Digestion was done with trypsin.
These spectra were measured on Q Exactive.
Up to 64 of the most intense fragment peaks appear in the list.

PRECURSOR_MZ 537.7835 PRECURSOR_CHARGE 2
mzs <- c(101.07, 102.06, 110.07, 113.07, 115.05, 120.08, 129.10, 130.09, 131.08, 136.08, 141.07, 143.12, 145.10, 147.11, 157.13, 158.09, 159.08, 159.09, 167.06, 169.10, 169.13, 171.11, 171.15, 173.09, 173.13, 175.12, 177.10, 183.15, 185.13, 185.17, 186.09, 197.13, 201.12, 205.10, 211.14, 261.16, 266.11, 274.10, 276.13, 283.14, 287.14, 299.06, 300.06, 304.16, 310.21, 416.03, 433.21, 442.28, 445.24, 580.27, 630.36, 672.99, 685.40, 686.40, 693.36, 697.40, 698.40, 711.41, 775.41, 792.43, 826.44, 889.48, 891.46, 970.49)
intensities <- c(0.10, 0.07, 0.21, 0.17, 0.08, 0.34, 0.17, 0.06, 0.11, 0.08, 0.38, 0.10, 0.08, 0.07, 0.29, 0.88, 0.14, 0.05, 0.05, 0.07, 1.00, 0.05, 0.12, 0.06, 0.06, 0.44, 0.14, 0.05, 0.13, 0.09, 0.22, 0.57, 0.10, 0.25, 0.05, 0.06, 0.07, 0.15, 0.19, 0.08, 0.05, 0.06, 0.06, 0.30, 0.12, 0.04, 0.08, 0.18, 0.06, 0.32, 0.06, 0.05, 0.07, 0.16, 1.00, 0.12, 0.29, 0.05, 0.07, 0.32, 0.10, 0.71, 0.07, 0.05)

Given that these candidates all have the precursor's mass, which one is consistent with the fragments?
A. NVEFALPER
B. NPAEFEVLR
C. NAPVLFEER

Choice C, NAPVLFEER.

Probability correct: 99%
Fragment assignments:
m/z 102.06: imm(E)
m/z 120.08: imm(F)
m/z 158.09: a2
m/z 169.10: int. AP
m/z 169.13: int. PV-CO
m/z 175.12: y1
m/z 186.09: b2
m/z 197.13: int. PV
m/z 261.16: int. LF
m/z 266.11: b3-NH3
m/z 283.14: b3
m/z 287.14: y2-NH3
m/z 304.16: y2
m/z 310.21: int. PVL
m/z 433.21: y3
m/z 445.24: y7²⁺
m/z 580.27: y4
m/z 693.36: y5
m/z 792.43: y6
m/z 889.48: y7